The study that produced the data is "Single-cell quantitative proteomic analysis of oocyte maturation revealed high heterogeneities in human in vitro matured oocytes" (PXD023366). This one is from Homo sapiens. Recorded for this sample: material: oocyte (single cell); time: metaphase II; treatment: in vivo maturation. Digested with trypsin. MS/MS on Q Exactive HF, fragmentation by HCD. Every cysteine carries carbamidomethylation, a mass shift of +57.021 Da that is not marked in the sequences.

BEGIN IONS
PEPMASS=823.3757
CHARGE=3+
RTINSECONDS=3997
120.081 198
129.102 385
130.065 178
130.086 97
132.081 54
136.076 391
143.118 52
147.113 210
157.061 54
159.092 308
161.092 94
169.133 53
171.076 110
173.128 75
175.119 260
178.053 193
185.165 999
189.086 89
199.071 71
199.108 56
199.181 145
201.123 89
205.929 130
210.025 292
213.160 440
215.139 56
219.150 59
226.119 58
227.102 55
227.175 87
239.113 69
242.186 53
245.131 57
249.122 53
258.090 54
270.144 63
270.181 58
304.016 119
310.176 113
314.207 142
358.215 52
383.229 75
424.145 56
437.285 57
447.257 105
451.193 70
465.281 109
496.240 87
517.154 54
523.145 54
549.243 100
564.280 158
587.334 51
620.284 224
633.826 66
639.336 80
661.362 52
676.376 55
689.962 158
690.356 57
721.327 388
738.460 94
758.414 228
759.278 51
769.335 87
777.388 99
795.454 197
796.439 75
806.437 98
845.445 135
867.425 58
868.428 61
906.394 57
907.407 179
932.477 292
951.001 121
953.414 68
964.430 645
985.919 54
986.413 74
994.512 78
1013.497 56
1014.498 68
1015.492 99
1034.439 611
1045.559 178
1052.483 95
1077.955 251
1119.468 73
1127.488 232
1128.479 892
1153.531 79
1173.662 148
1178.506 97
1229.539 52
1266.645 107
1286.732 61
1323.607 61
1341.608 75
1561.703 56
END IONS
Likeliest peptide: no peptide assigned